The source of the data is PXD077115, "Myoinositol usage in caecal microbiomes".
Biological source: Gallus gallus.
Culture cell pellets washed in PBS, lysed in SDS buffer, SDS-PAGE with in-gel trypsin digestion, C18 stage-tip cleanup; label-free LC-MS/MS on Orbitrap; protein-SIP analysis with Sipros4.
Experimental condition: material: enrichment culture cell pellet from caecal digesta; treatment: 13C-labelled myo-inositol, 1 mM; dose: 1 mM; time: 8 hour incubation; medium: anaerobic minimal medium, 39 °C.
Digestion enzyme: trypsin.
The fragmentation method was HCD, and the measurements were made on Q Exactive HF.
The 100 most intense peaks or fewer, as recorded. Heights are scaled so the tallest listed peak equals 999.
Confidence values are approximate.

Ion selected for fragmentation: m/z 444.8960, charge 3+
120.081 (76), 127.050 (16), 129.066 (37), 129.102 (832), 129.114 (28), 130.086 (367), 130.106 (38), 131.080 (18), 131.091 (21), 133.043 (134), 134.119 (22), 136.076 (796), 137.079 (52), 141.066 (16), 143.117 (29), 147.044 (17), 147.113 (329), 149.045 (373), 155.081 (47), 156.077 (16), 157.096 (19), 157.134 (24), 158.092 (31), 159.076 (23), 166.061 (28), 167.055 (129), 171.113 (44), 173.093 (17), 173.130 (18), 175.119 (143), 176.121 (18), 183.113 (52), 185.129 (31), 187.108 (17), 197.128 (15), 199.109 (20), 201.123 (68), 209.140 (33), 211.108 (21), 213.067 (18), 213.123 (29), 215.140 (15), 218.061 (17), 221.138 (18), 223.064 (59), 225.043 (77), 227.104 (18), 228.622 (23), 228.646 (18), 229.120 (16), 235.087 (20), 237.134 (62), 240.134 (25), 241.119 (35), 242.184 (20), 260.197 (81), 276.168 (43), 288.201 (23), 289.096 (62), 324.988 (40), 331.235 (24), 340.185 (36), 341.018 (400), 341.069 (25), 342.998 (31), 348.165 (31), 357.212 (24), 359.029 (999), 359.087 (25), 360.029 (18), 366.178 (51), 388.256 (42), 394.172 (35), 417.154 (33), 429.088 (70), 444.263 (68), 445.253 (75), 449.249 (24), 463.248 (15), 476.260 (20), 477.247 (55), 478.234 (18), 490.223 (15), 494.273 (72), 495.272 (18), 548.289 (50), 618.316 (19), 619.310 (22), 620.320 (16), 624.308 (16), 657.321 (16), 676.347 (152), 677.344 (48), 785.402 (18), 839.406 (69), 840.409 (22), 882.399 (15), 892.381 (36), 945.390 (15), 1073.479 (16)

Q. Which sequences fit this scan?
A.
1) KEVHYGAC(cam)GALK, 99%

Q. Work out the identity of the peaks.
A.
m/z 147.113: y1
m/z 260.197: y2
m/z 331.235: y3
m/z 388.256: y4
m/z 548.289: y5
m/z 676.347: y7
m/z 839.406: y8
m/z 357.212: b3
m/z 494.273: b4
m/z 785.402: b7
m/z 1073.479: b10
m/z 129.102: y1-H2O
m/z 130.086: y1-NH3
m/z 242.184: y2-H2O
m/z 240.134: b2-H2O
m/z 241.119: b2-NH3
m/z 340.185: b3-NH3
m/z 476.260: b4-H2O
m/z 477.247: b4-NH3
m/z 289.096: GAC(cam) internal
m/z 348.165: EVH-H2O internal
m/z 366.178: EVH internal
m/z 133.043: immonium C(cam)
m/z 136.076: immonium Y
m/z 130.106: y1-H2O 13C
m/z 131.091: y1-NH3 13C
m/z 137.079: immonium Y 13C
m/z 495.272: b4 13C
m/z 840.409: y8 13C

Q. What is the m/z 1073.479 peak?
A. Ion: b10. m/z: 1073.479. Corresponds to the first 10 residues (KEVHYGACGA), charge 1+.